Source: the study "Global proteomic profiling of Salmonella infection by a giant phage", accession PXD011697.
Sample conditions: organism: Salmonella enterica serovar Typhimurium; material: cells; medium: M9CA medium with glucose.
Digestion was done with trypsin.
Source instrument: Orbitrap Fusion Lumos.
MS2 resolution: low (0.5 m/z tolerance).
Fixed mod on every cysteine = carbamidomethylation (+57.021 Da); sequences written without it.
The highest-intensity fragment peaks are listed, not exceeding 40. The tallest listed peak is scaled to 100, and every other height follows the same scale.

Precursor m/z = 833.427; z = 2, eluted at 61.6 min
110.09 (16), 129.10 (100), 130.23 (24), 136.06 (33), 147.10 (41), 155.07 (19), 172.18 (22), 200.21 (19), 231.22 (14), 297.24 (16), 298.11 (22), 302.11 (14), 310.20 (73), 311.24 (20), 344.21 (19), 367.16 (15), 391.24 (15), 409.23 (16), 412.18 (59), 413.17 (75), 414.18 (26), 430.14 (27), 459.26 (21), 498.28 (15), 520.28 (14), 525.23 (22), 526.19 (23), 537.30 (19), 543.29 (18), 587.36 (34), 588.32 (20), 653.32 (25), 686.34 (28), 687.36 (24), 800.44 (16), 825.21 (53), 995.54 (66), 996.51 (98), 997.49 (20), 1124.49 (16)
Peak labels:
ion	m/z
y1-H2O	129.10
Y immonium	136.06
y1	147.10
a2	172.18
b2	200.21
b3-H2O	297.24
b3-NH3	298.11
y2	310.20
y3-H2O	391.24
y3	409.23
b4-H2O	412.18
b4-NH3	413.17
b4-NH3 iso1	414.18
b4	430.14
y8^2+	498.28
y4-NH3	520.28
b5-H2O	525.23
b5-NH3	526.19
y4	537.30
b5	543.29
b6-H2O	653.32
y8	995.54
b9-H2O	996.51
Putative IDs:
1. QADDLKPVFDQVYK (prob. 99%)
Mods: none
Formula: C76H116N18O24
Cleavages seen: 8 of 13
Neutral mass: 1664.839 Da
Residues the ladder does not order: Q1-A2, P7-D10